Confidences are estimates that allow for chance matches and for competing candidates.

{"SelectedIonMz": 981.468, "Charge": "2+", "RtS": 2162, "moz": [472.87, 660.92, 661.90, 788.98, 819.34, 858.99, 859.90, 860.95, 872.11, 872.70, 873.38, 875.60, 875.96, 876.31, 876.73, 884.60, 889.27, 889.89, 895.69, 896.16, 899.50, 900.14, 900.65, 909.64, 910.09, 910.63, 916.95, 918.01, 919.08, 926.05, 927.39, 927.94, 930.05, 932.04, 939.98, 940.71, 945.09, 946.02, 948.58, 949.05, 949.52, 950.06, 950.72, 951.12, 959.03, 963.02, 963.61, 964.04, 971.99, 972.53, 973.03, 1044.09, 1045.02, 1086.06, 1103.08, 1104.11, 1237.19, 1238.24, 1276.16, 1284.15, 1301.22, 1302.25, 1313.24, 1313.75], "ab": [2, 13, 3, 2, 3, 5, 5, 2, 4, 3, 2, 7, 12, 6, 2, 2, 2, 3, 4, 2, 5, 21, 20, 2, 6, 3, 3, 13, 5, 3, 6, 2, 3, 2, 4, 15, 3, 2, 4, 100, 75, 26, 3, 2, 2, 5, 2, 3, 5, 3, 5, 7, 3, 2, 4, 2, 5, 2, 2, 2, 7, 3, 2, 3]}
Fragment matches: nothing assigned
Proposed sequence: no peptide assigned

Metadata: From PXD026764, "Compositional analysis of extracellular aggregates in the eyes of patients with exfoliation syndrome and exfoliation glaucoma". Source species: Homo sapiens. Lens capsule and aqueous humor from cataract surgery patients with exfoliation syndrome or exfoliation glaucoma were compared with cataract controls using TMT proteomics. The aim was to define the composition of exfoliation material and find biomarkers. Capsules decellularized, lysed in SDS, S-trap trypsin digestion, TMT 11-plex labeling, pH 9 reversed-phase step elution by ACN percentage, then low-pH C18 nanoLC on Orbitrap Fusion with MS3 reporter detection. Digestion enzyme: trypsin. Mass spectrometer: Orbitrap Fusion. Fragmentation method: CID. Low-resolution MS/MS; allow 0.5 m/z on fragment masses.